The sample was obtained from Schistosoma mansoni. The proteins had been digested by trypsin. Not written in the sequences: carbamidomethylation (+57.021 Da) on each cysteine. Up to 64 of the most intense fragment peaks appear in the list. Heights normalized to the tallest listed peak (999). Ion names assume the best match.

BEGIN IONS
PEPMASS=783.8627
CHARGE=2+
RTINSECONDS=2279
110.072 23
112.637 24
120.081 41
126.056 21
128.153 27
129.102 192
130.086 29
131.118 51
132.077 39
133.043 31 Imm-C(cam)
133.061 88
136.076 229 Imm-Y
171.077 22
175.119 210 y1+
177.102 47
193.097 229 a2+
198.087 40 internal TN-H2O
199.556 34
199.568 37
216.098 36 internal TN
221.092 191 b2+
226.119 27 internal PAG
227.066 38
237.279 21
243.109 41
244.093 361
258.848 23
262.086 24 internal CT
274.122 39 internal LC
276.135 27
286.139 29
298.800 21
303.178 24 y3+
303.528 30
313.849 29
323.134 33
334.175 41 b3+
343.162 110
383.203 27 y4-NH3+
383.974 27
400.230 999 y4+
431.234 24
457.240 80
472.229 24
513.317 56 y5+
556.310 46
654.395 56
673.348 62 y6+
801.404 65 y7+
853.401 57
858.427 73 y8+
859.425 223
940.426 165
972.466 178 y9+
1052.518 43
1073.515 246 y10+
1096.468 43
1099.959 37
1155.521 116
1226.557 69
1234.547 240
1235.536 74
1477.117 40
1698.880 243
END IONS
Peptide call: GYLCTNGQCIPAGR (prob. 99%)
Modified residues: only the fixed ones
Monoisotopic mass: 1565.7079 Da
Precursor error: +1.9 ppm
Bonds covered: 11 of 13
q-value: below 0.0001
Measured neutral mass: 1565.711 Da
Probably mixed in: DQVASQSGMSFGAQR, charge 2, m/z 784.86; its peaks: 244.093 [b2+]; 343.162 [b3+]; 431.234 [y4+]; 853.401 [y8+]; 940.426 [y9+]; 1155.521 [y11+]; 1226.557 [y12+]